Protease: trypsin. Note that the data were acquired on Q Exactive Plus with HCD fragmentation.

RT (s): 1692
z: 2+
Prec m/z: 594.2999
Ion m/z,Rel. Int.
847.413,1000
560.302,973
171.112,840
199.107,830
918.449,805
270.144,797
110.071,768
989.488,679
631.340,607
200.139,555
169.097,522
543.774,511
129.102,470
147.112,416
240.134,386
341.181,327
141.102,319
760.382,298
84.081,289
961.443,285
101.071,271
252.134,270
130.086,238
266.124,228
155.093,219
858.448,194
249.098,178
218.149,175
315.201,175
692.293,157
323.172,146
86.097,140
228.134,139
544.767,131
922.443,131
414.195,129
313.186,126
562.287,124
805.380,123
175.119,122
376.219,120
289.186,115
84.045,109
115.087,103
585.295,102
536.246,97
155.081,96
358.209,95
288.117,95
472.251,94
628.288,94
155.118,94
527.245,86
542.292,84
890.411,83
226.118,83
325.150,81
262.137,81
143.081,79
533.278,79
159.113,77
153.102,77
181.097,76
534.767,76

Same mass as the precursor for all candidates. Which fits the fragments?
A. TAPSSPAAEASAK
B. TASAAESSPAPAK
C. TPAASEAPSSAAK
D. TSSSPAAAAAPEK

C = TPAASEAPSSAAK. How many b and y ions match? 6 for A, 4 for B, 15 for C and 2 for D.

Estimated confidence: 0.99
Peaks accounted for:
m/z 147.11: y1
m/z 218.15: y2
m/z 289.19: y3
m/z 376.22: y4
m/z 560.30: y6
m/z 631.34: y7
m/z 760.38: y8
m/z 847.41: y9
m/z 918.45: y10
m/z 989.49: y11
m/z 543.77: y12 2+
m/z 199.11: b2
m/z 270.14: b3
m/z 341.18: b4
m/z 628.29: b7
m/z 129.10: y1-H2O
m/z 130.09: y1-NH3
m/z 200.14: y2-H2O
m/z 358.21: y4-H2O
m/z 542.29: y6-H2O
m/z 534.77: y12-H2O 2+
m/z 181.10: b2-H2O
m/z 252.13: b3-H2O
m/z 323.17: b4-H2O
m/z 171.11: a2
m/z 313.19: a4
m/z 585.30: prec-H2O 2+
m/z 115.09: internal AA-CO
m/z 141.10: internal PA-CO
m/z 143.08: internal AA
m/z 169.10: internal PA
m/z 240.13: internal PAA
m/z 288.12: internal ASE
m/z 414.20: internal PSSAA
m/z 527.25: internal PAASEA
m/z 84.05: imm(E-H2O)
m/z 84.08: imm(K-NH3)